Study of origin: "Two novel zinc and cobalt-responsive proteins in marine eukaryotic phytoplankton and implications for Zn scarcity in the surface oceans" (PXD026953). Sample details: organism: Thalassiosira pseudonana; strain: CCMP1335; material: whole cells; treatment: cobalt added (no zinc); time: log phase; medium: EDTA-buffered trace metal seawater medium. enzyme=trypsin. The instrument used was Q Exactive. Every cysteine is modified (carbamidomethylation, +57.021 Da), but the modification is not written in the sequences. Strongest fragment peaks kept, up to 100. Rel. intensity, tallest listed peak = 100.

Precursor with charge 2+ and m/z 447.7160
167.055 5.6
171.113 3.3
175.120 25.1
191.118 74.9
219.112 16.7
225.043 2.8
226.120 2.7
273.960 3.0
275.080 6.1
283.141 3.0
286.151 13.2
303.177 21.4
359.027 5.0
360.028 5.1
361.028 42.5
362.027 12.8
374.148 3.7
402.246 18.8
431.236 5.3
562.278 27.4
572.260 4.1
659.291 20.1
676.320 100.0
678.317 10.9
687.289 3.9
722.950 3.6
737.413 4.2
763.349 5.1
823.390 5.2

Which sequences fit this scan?
#1 AFNCVQR (confidence 99%)

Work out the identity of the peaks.
y5	676.32
a2	191.12
y4	562.28
y1	175.12
y2	303.18
y5-17	659.29
y3	402.25
b2	219.11
y2-17	286.15
int NC	275.08
y6	823.39
int NCV	374.15

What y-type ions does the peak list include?
y1, y2, y3, y4, y5 and y6.